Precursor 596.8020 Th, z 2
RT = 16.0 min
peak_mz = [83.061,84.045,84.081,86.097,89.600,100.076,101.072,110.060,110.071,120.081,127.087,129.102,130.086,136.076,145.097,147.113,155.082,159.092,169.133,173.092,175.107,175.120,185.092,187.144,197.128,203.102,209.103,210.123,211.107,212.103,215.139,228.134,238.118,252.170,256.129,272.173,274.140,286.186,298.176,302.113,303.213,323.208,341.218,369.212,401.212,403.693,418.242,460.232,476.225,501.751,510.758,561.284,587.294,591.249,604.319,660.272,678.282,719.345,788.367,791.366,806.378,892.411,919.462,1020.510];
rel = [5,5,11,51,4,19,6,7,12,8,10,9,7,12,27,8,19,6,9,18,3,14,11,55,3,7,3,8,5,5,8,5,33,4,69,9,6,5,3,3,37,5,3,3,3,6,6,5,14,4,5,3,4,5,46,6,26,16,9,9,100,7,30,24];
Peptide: ATTISDWDRK (secure, 99%)
Elemental formula: C51H81N15O18
Theoretical neutral mass: 1191.5884 Da
Intensity explained: 71%
Backbone bonds with an ion: 9 of 9
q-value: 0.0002
Observed mass: 1191.589 Da
Residues whose order the peaks leave open: none
Fragment annotation: {"imm. K-17": 84.081, "imm. L/I": 86.097, "y1-18": 129.102, "y1-17": 130.086, "a2": 145.097, "y1": 147.113, "b2-18": 155.082, "imm. W": 159.092, "b2": 173.092, "internal-TT-28": 175.107, "internal-TT-18": 185.092, "internal-TI-28": 187.144, "internal-TI-18": 197.128, "internal-TT": 203.102, "internal-TI": 215.139, "b3-18": 256.129, "b3": 274.140, "y2-17": 286.186, "internal-DW": 302.113, "y2": 303.213, "b4-18": 369.212, "y3-17": 401.212, "y6^2+": 403.693, "y3": 418.242, "y7^2+": 460.232, "y8-18^2+": 501.751, "y8^2+": 510.758, "y9^2+": 561.284, "y4-17": 587.294, "y4": 604.319, "y5": 719.345, "y6-18": 788.367, "y6": 806.378, "y7": 919.462, "y8": 1020.510}

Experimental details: Cleaved with trypsin. Fragmentation by HCD.